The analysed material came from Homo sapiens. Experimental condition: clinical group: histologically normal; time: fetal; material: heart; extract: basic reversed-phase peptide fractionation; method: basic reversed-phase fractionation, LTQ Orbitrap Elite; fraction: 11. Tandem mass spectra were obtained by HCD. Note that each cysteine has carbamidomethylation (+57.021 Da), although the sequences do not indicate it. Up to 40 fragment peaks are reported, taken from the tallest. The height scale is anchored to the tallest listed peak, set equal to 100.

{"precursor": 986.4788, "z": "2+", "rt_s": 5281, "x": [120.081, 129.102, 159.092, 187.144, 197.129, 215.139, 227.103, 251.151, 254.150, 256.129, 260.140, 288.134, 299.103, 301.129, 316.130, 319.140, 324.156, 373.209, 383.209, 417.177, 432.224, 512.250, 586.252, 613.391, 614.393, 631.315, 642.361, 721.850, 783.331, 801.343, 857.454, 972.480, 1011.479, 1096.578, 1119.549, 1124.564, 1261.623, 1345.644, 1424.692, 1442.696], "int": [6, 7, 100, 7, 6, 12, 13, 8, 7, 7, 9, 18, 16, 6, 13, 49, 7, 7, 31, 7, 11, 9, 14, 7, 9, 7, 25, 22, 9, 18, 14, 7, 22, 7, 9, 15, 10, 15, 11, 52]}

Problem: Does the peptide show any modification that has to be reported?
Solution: No modifications to list.

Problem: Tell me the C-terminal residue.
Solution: It is tyrosine (Y).

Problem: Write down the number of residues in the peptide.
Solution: 17 residues long.

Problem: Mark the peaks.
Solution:
- 120.081: immonium F
- 159.092: immonium W
- 187.144: a2
- 197.129: b2-H2O
- 215.139: b2
- 227.103: internal-EP
- 251.151: internal-LH
- 256.129: internal-GTP
- 260.140: internal-TW-CO
- 288.134: internal-TW
- 301.129: y2-H2O
- 316.130: internal-WE
- 319.140: y2
- 324.156: internal-EPP
- 383.209: b3-H2O
- 417.177: internal-TWE
- 432.224: y3
- 512.250: b4-H2O
- 586.252: internal-PPEFD
- 642.361: y5
- 721.850: y13(2+)
- 857.454: y8
- 972.480: y9
- 1119.549: y10
- 1345.644: y12
- 1424.692: y13-H2O
- 1442.696: y13

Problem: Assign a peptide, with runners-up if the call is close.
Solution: LTWEPPEFDGGTPILHY
Confidence: 99%

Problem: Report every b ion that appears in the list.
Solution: b2.

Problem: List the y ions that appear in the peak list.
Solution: y2, y3, y5, y8, y9, y10, y12 and y13.